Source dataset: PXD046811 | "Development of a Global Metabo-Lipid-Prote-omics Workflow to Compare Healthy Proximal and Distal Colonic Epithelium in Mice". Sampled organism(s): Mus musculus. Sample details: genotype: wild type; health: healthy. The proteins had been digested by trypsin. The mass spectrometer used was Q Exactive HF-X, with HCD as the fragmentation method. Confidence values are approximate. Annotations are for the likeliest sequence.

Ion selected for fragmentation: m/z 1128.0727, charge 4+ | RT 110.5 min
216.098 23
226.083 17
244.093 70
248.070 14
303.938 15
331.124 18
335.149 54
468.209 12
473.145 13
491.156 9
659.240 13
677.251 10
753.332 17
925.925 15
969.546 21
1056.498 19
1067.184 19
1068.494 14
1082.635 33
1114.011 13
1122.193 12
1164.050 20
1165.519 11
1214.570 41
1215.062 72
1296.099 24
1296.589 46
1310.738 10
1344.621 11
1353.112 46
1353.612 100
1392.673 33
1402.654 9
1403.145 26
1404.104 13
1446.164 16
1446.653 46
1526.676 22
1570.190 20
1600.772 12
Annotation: 1067.184 y27³⁺; 969.546 b10; 1082.635 b11; 1310.738 b13
Leading candidate: RVISTGVQAGIPMPC[Carbamidomethyl]FTTALSFYDGYRHEMLPANLIQAQR
Estimated confidence: about even
Could also be: none
Precursor neutral mass: 4508.262 Da
Probable co-eluting peptide: NESC[Carbamidomethyl]SVNYTTDFIYQLYSEEGKGVFDC[Carbamidomethyl]R (3+), giving 244.093 b2; 331.124 b3; 335.149 y2; 491.156 b4; 677.251 b6; 753.332 y6